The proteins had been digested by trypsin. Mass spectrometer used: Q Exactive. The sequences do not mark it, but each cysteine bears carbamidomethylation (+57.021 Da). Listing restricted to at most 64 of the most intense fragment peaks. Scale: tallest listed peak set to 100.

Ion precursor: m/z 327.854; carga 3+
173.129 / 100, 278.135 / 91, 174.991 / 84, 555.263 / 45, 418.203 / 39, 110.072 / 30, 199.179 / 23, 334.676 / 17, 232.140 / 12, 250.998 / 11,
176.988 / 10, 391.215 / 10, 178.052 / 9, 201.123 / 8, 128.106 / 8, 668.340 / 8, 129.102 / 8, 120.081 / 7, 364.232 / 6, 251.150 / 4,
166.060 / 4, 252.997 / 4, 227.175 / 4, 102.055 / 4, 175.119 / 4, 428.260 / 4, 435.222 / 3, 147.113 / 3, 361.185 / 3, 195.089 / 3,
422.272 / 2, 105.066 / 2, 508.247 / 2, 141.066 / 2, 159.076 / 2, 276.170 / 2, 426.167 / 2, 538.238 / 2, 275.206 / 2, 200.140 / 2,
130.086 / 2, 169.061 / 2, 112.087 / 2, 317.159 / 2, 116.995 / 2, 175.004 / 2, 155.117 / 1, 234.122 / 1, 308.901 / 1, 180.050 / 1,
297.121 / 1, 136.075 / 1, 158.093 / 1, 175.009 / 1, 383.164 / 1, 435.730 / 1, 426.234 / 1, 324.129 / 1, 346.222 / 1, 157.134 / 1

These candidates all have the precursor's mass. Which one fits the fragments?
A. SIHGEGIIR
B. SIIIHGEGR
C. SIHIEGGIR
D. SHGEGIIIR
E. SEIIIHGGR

B

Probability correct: 99%
Fragment matches: 173.129 -> a2, 278.135 -> y5^2, 555.263 -> y5, 418.203 -> y4, 110.072 -> imm. H, 199.179 -> internal II-CO, 334.676 -> y6^2, 232.140 -> y2, 391.215 -> y7^2, 201.123 -> b2, 668.340 -> y6, 364.232 -> internal IIH, 251.150 -> internal IH, 227.175 -> internal II, 102.055 -> imm. E, 175.119 -> y1, 361.185 -> y3, 195.089 -> internal HG, 538.238 -> y5-NH3, 112.087 -> imm. R-NH3, 158.093 -> y1-NH3, 324.129 -> internal HGE